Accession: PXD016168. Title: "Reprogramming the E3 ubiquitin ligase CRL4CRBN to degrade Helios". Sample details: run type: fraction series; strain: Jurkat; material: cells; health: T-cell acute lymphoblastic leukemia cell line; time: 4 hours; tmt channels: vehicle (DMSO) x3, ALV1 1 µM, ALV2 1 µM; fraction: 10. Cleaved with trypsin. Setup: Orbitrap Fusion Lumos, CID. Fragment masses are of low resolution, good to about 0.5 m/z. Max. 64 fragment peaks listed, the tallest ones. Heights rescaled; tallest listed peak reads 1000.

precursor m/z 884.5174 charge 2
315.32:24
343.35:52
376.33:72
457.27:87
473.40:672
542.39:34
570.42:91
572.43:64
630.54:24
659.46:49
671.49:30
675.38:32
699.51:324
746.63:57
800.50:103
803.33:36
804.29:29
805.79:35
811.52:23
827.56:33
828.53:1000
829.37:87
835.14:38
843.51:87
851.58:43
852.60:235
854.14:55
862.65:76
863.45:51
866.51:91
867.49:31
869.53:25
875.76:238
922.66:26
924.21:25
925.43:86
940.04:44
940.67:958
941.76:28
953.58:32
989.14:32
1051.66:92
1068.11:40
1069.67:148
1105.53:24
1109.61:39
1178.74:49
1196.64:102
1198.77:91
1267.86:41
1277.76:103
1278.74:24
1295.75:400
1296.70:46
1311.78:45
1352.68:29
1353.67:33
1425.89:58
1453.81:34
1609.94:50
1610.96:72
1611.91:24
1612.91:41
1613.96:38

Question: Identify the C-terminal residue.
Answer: That is lysine (K).

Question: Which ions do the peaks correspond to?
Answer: a1 315.32 | b1 343.35 | y1 376.33 | b2 457.27 | y2 473.40 | a3 542.39 | b3 570.42 | y3 572.43 | y4 659.46 | a4 671.49 | b4 699.51 | y5 746.63 | a5 800.50 | b5-NH3 811.52 | b5 828.53 | b5 iso1 829.37 | y6 843.51 | precursor-H2O²⁺ 875.76 | y7-H2O 922.66 | b6 925.43 | y7 940.67 | y7 iso1 941.76 | y8-H2O 1051.66 | y8 1069.67 | b8 1109.61 | b9-H2O 1178.74 | b9 1196.64 | y9 1198.77 | b10-H2O 1277.76 | b10 1295.75 | b10 iso1 1296.70 | y10 1311.78 | y11 1425.89

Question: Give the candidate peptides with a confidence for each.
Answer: (+229.16)-LNLEEPPSSVPK(+229.16), probability 99%

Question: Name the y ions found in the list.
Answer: y1, y2, y3, y4, y5, y6, y7, y8, y9, y10 and y11.

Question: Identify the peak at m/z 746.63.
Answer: m/z: 746.63 | Ion: y5 | Description: the last 5 residues (SSVPK), charge 1+

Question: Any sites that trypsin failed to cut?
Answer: There are none.

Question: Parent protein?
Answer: Receptor-interacting serine/threonine-protein kinase 3 (RIPK3, Q9Y572), residues 352 to 363.